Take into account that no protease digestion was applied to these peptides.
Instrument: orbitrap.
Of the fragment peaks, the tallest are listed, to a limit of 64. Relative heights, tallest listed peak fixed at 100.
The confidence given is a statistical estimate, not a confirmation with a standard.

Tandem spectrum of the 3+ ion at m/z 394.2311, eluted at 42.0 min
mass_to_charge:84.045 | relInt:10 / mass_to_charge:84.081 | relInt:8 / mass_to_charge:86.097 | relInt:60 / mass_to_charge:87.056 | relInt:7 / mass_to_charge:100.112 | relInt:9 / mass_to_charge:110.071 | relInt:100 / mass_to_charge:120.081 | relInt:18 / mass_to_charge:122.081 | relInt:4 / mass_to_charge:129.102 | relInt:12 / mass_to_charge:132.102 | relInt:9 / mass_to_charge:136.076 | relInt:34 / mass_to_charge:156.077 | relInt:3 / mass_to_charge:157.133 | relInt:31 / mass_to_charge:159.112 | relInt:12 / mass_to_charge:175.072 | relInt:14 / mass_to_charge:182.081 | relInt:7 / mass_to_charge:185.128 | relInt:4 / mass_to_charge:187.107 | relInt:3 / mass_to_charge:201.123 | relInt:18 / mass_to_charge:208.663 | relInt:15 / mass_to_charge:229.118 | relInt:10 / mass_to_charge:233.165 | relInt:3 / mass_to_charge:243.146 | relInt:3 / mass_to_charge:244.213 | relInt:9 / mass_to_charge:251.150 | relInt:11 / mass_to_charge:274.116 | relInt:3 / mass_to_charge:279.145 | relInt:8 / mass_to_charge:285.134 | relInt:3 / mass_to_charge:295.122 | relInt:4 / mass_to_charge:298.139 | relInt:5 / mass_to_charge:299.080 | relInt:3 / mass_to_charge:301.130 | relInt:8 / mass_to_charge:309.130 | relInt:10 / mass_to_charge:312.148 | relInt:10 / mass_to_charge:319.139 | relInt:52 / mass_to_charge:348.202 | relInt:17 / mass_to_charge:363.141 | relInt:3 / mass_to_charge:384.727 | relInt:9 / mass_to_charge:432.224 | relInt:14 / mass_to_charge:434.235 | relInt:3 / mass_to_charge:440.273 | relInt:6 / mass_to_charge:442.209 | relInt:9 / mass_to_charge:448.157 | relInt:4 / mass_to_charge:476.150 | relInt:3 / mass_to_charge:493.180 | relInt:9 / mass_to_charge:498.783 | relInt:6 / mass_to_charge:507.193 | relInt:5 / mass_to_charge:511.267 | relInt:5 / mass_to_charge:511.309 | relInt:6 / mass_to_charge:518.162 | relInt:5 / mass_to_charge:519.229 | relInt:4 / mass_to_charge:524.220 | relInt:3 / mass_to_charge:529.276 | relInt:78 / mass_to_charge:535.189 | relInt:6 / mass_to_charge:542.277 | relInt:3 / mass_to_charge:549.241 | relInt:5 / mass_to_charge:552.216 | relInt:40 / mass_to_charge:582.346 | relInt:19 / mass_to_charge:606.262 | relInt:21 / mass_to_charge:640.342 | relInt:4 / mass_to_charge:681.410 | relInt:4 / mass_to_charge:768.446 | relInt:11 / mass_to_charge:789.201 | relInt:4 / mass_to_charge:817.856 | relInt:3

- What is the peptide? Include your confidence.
  ALDLSVAAHRK
Reliability: 99%
Other contenders: nothing close

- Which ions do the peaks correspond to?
  440.273 -> y3, 511.309 -> y4, 582.346 -> y5, 681.410 -> y6, 768.446 -> y7, 384.727 -> y7++, 498.783 -> y9++, 185.128 -> b2, 129.102 -> y1-H2O, 157.133 -> a2, 84.081 -> immonium K-NH3, 86.097 -> immonium L/I, 110.071 -> immonium H